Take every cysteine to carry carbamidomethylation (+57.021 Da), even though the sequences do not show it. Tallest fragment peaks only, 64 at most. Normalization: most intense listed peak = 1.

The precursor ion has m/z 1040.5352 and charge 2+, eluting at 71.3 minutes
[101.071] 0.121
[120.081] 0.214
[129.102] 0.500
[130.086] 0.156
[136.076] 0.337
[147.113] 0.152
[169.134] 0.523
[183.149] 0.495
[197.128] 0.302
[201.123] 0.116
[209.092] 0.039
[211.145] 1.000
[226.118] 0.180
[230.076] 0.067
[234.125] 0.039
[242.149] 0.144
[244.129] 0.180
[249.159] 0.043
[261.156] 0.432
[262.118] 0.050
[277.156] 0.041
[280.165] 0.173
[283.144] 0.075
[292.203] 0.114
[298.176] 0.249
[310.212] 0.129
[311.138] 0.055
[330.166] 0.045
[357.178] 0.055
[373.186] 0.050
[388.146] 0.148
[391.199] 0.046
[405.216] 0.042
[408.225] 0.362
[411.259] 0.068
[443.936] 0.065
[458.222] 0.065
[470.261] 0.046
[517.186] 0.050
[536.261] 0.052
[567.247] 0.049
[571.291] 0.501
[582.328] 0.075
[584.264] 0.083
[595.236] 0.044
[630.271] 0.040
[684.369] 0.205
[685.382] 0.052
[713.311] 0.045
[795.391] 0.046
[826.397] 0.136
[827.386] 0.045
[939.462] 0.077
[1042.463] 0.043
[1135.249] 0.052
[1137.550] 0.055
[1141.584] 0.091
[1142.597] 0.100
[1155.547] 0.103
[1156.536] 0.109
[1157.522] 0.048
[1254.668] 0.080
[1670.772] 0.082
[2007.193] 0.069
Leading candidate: LPVTGNDELTDLQLYFNK
Estimated probability: 99%
Chemical formula: C94H146N22O31
Monoisotopic mass: 2079.0524 Da
Explained intensity: 87%
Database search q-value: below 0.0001
Neutral mass: 2079.056 Da
Order not fixed by the main ion series: L1-P2, G5-N6, D7-E8, T10-D11, L12-Q13
Explained peaks:
147.11	y1
261.16	y2
408.23	y3
571.29	y4
684.37	y5
1141.58	y9
1254.67	y10
211.15	b2
310.21	b3
411.26	b4
582.33	b6
826.40	b8
939.46	b9
1155.55	b11
129.10	y1-H2O
130.09	y1-NH3
244.13	y2-NH3
391.20	y3-NH3
795.39	y6-NH3
292.20	b3-H2O
1137.55	b11-H2O
183.15	a2
169.13	internal PV-CO
197.13	internal PV
201.12	internal VT
230.08	internal ND
234.13	internal FN-CO
242.15	internal LQ
249.16	internal LY-CO
262.12	internal FN
277.16	internal LY
280.17	internal PVT-H2O
283.14	internal YF-CO
298.18	internal PVT
311.14	internal YF
330.17	internal LTD
357.18	internal DLQ
388.15	internal TGND
458.22	internal TDLQ
470.26	internal DLQL
584.26	internal PVTGND
101.07	immonium Q
120.08	immonium F
136.08	immonium Y
1142.60	y9 iso1

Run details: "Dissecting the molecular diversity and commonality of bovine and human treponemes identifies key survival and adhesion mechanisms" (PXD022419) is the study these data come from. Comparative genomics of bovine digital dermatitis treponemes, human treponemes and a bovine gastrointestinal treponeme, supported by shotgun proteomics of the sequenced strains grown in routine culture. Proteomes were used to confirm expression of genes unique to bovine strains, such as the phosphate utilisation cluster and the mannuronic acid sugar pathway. The sample: material: cell pellet. Protein digestion was performed with trypsin. Acquisition was done on Q Exactive.